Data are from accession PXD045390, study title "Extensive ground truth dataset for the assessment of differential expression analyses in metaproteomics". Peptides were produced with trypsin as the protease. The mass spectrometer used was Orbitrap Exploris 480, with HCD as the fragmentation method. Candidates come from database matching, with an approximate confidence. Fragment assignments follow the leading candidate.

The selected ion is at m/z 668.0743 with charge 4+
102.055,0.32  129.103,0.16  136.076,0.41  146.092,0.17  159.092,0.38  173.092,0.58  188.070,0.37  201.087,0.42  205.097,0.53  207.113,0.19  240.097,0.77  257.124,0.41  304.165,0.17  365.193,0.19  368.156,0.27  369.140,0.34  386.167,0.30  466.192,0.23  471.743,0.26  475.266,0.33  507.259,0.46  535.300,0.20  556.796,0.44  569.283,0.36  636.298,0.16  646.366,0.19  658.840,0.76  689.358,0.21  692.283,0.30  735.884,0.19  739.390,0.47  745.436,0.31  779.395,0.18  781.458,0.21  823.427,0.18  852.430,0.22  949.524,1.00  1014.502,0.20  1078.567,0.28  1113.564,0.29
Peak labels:
ion	m/z
y(14) 2+	735.884
y(15) 2+ +S	779.395
b(2) +AE	201.087
y(1)-H2O	129.103
a(2)	173.092
E immonium	102.055
Y immonium	136.076
Likeliest peptide: AEPDKYSYASSGN(deam)GTPLHLSGELFK
Posterior probability: 0.40
Runners-up: something unlisted [0.60]